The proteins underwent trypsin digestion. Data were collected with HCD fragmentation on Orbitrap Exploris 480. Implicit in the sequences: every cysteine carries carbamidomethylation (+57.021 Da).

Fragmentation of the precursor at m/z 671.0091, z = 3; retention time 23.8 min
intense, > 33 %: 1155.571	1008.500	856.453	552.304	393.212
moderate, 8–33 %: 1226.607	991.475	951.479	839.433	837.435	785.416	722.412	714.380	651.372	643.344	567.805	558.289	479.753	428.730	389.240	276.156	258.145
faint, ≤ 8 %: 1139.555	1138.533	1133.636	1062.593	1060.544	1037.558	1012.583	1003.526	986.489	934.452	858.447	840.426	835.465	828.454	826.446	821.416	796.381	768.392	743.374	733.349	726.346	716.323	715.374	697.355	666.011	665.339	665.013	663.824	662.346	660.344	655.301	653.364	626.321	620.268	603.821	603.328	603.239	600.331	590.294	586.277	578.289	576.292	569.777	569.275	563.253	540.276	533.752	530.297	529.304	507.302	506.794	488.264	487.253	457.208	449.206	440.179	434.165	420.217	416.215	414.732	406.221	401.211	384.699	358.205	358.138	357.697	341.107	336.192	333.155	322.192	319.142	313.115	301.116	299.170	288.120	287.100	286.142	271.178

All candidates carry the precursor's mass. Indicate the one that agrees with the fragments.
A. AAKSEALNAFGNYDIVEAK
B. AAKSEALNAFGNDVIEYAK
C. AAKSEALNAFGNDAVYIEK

Answer C: AAKSEALNAFGNDAVYIEK.

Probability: 99%
Assignments: {"y2+": 276.156, "y3+": 389.240, "y4+": 552.304, "y5+": 651.372, "y6+": 722.412, "y7+": 837.435, "y8+": 951.479, "y9+": 1008.500, "y10+": 1155.571, "y10++": 578.289, "y11+": 1226.607, "b3+": 271.178, "b4+": 358.205, "b5+": 487.253, "b6+": 558.289, "b7++": 336.192, "b8+": 785.416, "b8++": 393.212, "b9+": 856.453, "b9++": 428.730, "b10+": 1003.526, "b11+": 1060.544, "y2-H2O+": 258.145, "y8-NH3+": 934.452, "y9-NH3+": 991.475, "y10-NH3+": 1138.533, "y10-NH3++": 569.777, "b6-H2O+": 540.276, "b7-H2O+": 653.364, "b8-NH3+": 768.392, "b8-NH3++": 384.699, "b9-NH3+": 839.433, "b9-NH3++": 420.217, "b10-NH3+": 986.489, "a6+": 530.297, "a9+": 828.454, "precursor-H2O+++": 665.013, "precursor-NH3+++": 665.339, "internal DAV": 286.142, "internal GND": 287.100, "internal SEA": 288.120, "internal ALN": 299.170, "internal NDA": 301.116, "internal FGN": 319.142, "internal NAF": 333.155, "internal GNDA": 358.138, "internal AKSE": 416.215, "internal FGND": 434.165, "internal DAVY": 449.206}